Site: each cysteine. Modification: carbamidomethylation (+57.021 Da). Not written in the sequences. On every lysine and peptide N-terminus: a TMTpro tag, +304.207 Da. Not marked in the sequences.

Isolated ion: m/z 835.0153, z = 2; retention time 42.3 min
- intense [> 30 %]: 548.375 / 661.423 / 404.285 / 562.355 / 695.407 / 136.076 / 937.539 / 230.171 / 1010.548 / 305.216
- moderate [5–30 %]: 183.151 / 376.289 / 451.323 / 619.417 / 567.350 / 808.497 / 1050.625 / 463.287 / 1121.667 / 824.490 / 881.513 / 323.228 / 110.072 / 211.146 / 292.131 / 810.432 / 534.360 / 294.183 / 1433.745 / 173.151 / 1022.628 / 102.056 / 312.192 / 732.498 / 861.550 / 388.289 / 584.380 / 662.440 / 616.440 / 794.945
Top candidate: VYQIELAPK
Confidence: 99%
PTMs: only the fixed ones | Chemical formula: C66[13C]14H131N13[15N]4O20 | Precursor error: +3.2 ppm | Cleavages seen: 8 of 8
Fragment matches:
- 102.056: imm(E)
- 136.076: imm(Y)
- 292.131: internal YQ
- 305.216: intact tag
- 376.289: a1+
- 404.285: b1+
- 451.323: y1+
- 548.375: y2+
- 567.350: b2+
- 619.417: y3+
- 695.407: b3+
- 732.498: y4+
- 808.497: b4+
- 861.550: y5+
- 937.539: b5+
- 1022.628: a6+
- 1050.625: b6+
- 1121.667: b7+

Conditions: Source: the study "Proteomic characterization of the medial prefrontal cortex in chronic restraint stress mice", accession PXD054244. The sample material stems from Mus musculus. Sample conditions: material: medial prefrontal cortex. The peptides come from proteins digested with trypsin. Recorded on Orbitrap Fusion Lumos.